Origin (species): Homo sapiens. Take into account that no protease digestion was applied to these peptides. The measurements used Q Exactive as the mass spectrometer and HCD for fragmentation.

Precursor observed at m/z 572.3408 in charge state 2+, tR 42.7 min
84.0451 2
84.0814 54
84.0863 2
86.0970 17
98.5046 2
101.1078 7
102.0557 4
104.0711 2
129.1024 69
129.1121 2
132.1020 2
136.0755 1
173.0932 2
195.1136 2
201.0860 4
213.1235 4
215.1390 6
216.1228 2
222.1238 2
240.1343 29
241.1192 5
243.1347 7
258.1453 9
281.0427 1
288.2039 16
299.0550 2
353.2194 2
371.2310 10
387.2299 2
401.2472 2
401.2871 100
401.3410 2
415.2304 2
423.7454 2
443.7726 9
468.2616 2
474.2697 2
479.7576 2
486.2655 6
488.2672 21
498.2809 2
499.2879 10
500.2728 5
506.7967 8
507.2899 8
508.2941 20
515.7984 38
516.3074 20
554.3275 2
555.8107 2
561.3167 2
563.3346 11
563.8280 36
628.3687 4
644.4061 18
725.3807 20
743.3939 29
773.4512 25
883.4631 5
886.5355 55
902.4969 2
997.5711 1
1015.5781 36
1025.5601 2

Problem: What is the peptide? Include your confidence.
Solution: KEIEKDLRL [high, 99%]

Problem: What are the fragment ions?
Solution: 84.0451: immonium E-H2O, 84.0814: immonium K-NH3, 86.0970: immonium L/I, 101.1078: a1, 102.0557: immonium E, 129.1121: immonium R, 132.1020: y1, 215.1390: int EI-CO, 240.1343: b2-H2O, 241.1192: b2-NH3, 243.1347: int EI, 258.1453: b2, 288.2039: y2, 353.2194: b3-H2O, 371.2310: b3, 387.2299: y6^2, 401.2871: y3, 443.7726: y7^2, 498.2809: b8-NH3^2, 499.2879: y4-NH3, 500.2728: b4, 506.7967: b8^2, 508.2941: y8^2, 563.3346: prec-H2O^2, 563.8280: prec-NH3^2, 628.3687: b5, 644.4061: y5, 725.3807: b6-H2O, 743.3939: b6, 773.4512: y6, 886.5355: y7, 997.5711: y8-H2O, 1015.5781: y8

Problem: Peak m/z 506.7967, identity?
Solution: The peak at m/z 506.7967 is the ion b8^2, which here means the first 8 residues (KEIEKDLR), charge 2+.